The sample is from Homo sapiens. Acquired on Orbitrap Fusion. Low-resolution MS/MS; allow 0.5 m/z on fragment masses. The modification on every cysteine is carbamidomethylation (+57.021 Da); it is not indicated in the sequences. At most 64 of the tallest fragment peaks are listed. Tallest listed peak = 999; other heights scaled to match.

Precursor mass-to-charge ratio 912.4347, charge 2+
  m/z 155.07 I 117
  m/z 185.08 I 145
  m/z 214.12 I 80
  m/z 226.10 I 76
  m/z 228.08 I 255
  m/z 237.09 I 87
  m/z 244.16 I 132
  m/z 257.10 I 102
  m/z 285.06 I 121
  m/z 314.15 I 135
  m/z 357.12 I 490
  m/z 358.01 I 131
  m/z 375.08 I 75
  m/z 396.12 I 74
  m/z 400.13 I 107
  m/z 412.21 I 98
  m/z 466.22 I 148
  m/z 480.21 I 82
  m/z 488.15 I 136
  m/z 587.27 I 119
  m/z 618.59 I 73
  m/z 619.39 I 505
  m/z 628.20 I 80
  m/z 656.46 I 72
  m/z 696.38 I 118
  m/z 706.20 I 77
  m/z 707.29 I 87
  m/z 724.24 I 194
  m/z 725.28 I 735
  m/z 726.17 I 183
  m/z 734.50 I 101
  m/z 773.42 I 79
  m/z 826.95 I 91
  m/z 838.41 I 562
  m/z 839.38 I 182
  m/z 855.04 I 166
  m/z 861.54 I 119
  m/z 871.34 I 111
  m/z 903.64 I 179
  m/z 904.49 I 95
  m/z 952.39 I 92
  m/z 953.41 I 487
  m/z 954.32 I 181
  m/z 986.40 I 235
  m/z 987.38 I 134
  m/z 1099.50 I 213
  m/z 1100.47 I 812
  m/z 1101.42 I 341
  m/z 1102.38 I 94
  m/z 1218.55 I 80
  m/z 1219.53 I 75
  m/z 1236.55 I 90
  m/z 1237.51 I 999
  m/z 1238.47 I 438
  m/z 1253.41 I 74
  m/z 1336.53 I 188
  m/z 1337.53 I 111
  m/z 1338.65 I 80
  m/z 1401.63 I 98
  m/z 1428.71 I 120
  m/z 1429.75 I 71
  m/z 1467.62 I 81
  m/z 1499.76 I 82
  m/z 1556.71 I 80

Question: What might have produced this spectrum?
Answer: INEMVHFDLPGQEER(+10)
P(correct): 99%
Runners-up: n/a

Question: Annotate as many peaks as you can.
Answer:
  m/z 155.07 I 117 unknown
  m/z 185.08 I 145 y1
  m/z 214.12 I 80 unknown
  m/z 226.10 I 76 unknown
  m/z 228.08 I 255 b2
  m/z 237.09 I 87 unknown
  m/z 244.16 I 132 unknown
  m/z 257.10 I 102 unknown
  m/z 285.06 I 121 unknown
  m/z 314.15 I 135 y2
  m/z 357.12 I 490 b3
  m/z 358.01 I 131 b3 isotope
  m/z 375.08 I 75 unknown
  m/z 396.12 I 74 unknown
  m/z 400.13 I 107 unknown
  m/z 412.21 I 98 unknown
  m/z 466.22 I 148 unknown
  m/z 480.21 I 82 unknown
  m/z 488.15 I 136 b4
  m/z 587.27 I 119 b5
  m/z 618.59 I 73 unknown
  m/z 619.39 I 505 y10++
  m/z 628.20 I 80 y5
  m/z 656.46 I 72 unknown
  m/z 696.38 I 118 a6
  m/z 706.20 I 77 b6-H2O
  m/z 707.29 I 87 b6-NH3 or y6-H2O
  m/z 724.24 I 194 b6
  m/z 725.28 I 735 y6
  m/z 726.17 I 183 y6 isotope
  m/z 734.50 I 101 y12++
  m/z 773.42 I 79 unknown
  m/z 826.95 I 91 unknown
  m/z 838.41 I 562 y7
  m/z 839.38 I 182 y7 isotope
  m/z 855.04 I 166 unknown
  m/z 861.54 I 119 unknown
  m/z 871.34 I 111 b7
  m/z 903.64 I 179 precursor-H2O++
  m/z 904.49 I 95 unknown
  m/z 952.39 I 92 unknown
  m/z 953.41 I 487 y8
  m/z 954.32 I 181 y8 isotope
  m/z 986.40 I 235 b8
  m/z 987.38 I 134 b8 isotope
  m/z 1099.50 I 213 b9
  m/z 1100.47 I 812 y9
  m/z 1101.42 I 341 y9 isotope
  m/z 1102.38 I 94 unknown
  m/z 1218.55 I 80 unknown
  m/z 1219.53 I 75 unknown
  m/z 1236.55 I 90 b11-NH3
  m/z 1237.51 I 999 y10
  m/z 1238.47 I 438 y10 isotope
  m/z 1253.41 I 74 b11
  m/z 1336.53 I 188 y11
  m/z 1337.53 I 111 y11 isotope
  m/z 1338.65 I 80 unknown
  m/z 1401.63 I 98 unknown
  m/z 1428.71 I 120 unknown
  m/z 1429.75 I 71 unknown
  m/z 1467.62 I 81 y12
  m/z 1499.76 I 82 unknown
  m/z 1556.71 I 80 unknown

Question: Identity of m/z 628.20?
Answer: The peak at m/z 628.20 is the ion y5, which here means the last 5 residues (GQEER), charge 1+.

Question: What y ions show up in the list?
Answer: y1, y2, y5, y6, y7, y8, y9, y10, y11 and y12.

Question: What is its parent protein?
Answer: ATPase family AAA domain-containing protein 3A (ATAD3A, Q9NVI7), residues 467 to 481.

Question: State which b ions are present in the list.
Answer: b2, b3, b4, b5, b6, b7, b8, b9 and b11.